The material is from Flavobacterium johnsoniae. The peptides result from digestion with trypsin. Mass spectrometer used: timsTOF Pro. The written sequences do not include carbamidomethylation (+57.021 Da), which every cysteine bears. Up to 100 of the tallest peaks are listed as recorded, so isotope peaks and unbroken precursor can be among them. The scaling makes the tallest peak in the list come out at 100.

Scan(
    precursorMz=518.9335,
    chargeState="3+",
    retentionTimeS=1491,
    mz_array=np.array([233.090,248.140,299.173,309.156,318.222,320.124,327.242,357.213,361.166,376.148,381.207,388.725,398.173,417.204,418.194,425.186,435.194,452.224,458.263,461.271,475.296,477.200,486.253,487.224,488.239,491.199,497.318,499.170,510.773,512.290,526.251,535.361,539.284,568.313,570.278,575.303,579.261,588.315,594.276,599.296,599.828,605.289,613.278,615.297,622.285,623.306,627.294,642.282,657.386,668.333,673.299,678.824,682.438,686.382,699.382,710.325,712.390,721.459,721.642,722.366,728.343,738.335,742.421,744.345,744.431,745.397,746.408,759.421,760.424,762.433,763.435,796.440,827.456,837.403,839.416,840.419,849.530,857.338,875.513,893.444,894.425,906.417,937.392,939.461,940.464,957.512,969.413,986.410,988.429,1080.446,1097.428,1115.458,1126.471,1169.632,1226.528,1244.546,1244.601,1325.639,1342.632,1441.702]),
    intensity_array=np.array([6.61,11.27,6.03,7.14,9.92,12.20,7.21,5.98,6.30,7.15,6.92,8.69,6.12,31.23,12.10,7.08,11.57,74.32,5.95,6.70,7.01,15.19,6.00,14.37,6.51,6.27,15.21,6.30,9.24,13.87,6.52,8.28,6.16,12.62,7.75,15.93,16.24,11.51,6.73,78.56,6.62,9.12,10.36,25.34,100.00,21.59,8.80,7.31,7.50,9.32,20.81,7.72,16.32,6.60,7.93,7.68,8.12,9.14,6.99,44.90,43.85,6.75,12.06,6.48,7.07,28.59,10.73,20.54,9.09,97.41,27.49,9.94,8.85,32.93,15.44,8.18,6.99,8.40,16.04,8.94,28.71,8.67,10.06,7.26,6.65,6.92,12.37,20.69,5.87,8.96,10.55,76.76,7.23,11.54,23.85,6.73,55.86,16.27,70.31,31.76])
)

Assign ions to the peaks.
y3 +YNR at 452.224, y4 +F at 599.296, y5 +E at 728.343, y7 +EE at 986.410, y8 +E at 1115.458, y9^2+ +K at 622.285, y10 +V at 1342.632, y11 +V at 1441.702, b7 at 827.456, y3-NH3 at 435.194, y5-H2O at 710.325, y7-NH3 at 969.413, y9-NH3 at 1226.528, y9-H2O^2+ at 613.278, b8-NH3 at 939.461, internal VVK at 327.242, internal VKE at 357.213, internal FYN at 425.186, b8-NH3 iso1 at 940.464

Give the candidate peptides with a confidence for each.
- IVVKEEEEFYNR | firm